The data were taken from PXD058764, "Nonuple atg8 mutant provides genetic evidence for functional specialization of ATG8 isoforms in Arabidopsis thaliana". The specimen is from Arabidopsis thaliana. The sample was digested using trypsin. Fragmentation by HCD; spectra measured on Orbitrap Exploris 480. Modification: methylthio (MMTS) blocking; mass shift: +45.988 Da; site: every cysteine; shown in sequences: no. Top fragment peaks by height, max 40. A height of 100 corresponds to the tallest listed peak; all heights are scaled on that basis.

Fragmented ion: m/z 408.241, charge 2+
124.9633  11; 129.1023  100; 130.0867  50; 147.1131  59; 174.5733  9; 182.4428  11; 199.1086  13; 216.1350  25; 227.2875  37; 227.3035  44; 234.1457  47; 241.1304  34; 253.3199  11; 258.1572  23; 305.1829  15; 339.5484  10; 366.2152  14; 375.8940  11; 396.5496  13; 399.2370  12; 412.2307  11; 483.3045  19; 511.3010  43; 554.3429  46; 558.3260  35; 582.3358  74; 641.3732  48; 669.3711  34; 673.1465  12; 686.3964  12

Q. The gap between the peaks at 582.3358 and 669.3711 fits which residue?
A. The gap is 87.0353, which matches serine (S), residue mass 87.0320.

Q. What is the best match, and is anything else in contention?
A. TRPGVASK
Estimated probability: 0.99

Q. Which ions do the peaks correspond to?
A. [(129.1023, "y1-H2O"), (582.3358, "b6"), (147.1131, "y1"), (130.0867, "y1-NH3"), (641.3732, "a7"), (234.1457, "y2"), (554.3429, "a6"), (511.3010, "b5"), (558.3260, "y6"), (241.1304, "b2-NH3"), (669.3711, "b7"), (216.1350, "y2-H2O"), (258.1572, "b2"), (483.3045, "a5"), (305.1829, "y3"), (399.2370, "parent-H2O(2+)"), (412.2307, "b4")]